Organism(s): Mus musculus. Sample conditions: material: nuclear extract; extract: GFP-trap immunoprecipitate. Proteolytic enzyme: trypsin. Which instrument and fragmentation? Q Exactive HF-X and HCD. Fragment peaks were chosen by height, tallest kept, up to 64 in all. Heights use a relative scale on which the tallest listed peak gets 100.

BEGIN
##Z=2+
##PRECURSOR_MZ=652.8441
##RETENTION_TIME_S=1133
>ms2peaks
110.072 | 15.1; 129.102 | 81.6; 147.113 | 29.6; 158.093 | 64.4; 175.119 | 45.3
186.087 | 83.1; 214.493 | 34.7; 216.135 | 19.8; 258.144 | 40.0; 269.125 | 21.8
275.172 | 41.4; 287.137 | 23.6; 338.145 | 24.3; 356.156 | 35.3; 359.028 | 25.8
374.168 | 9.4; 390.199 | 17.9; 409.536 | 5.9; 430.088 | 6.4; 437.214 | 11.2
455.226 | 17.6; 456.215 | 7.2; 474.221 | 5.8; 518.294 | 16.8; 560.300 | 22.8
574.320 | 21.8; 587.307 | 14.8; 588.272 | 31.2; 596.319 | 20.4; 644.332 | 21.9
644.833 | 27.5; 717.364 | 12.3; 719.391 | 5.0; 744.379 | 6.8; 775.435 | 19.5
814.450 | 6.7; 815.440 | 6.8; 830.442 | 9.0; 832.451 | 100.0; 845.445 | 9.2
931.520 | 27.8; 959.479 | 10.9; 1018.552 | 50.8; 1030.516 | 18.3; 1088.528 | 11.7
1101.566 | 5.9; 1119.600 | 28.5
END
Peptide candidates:
1) NATSVGGTVKDQK | very strong, 99%
Modified residues: none
Calculated monoisotopic mass: 1303.6732 Da
Mass error: +0.3 ppm
Cleavages seen: 9 of 12
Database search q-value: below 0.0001
Protein match: Protein NPAT (Npat, Q8BMA5)
Position in protein: 1214-1226
Protein's organism: Mus musculus
Neutral mass: 1303.674 Da
Residues whose order the peaks leave open: N1-A2, G7-V9
Fragment ions:
147.113 → y1+
275.172 → y2+
390.199 → y3+
518.294 → y4+
775.435 → y7+
832.451 → y8+
931.520 → y9+
1018.552 → y10+
1119.600 → y11+
560.300 → y11++
186.087 → b2+
287.137 → b3+
374.168 → b4+
1030.516 → b11+
129.102 → y1-H2O+
258.144 → y2-NH3+
814.450 → y8-H2O+
587.307 → y12-NH3++
269.125 → b3-H2O+
356.156 → b4-H2O+
455.226 → b5-H2O+
158.093 → a2+
644.332 → prec-NH3++
644.833 → prec-NH3++ 13C